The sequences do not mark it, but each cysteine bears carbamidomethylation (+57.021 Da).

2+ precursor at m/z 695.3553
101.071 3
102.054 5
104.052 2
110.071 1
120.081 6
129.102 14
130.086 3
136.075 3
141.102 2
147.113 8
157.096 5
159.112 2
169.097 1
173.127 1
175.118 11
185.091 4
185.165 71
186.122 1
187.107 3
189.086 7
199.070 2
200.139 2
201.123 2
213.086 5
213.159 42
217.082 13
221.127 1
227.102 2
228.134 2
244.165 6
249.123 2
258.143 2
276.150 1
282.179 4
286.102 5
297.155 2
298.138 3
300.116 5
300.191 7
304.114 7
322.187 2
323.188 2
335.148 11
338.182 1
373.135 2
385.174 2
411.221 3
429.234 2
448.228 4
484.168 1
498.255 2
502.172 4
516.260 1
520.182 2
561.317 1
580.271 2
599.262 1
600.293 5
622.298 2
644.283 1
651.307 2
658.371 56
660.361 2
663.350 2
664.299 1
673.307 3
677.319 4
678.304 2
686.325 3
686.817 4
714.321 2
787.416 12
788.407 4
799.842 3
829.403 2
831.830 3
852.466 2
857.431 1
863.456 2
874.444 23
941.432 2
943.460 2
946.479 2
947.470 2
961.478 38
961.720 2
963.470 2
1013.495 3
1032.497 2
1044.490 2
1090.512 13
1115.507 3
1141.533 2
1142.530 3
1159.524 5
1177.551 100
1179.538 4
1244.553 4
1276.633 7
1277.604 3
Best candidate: IVSESSEPLICR (99%)
PTMs: only the fixed ones
Monoisotopic mass: 1388.6970 Da
Precursor mass error: -0.7 ppm
Backbone bonds with an ion: 11 of 11
Measured neutral mass: 1388.696 Da
Assignments: 102.05 (immonium E) | 159.11 (internal VS-CO) | 169.10 (internal VS-H2O) | 175.12 (y1) | 185.17 (a2) | 187.11 (internal VS) | 189.09 (internal SE-CO) | 199.07 (internal SE-H2O) | 213.16 (b2) | 217.08 (internal SE) | 227.10 (internal EP) | 282.18 (b3-H2O) | 286.10 (internal SES-H2O) | 300.19 (b3) | 304.11 (internal SES) | 335.15 (y2) | 411.22 (b4-H2O) | 429.23 (b4) | 448.23 (y3) | 498.26 (b5-H2O) | 516.26 (b5) | 561.32 (y4) | 580.27 (y10-H2O(2+)) | 658.37 (y5) | 714.32 (b7-H2O) | 787.42 (y6) | 829.40 (b8) | 874.44 (y7) | 943.46 (y8-H2O) | 961.48 (y8) | 1090.51 (y9) | 1159.52 (y10-H2O) | 1177.55 (y10) | 1276.63 (y11)

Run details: Proteins were digested with trypsin. The fragmentation method was HCD, and the measurements were made on Orbitrap Exploris 480.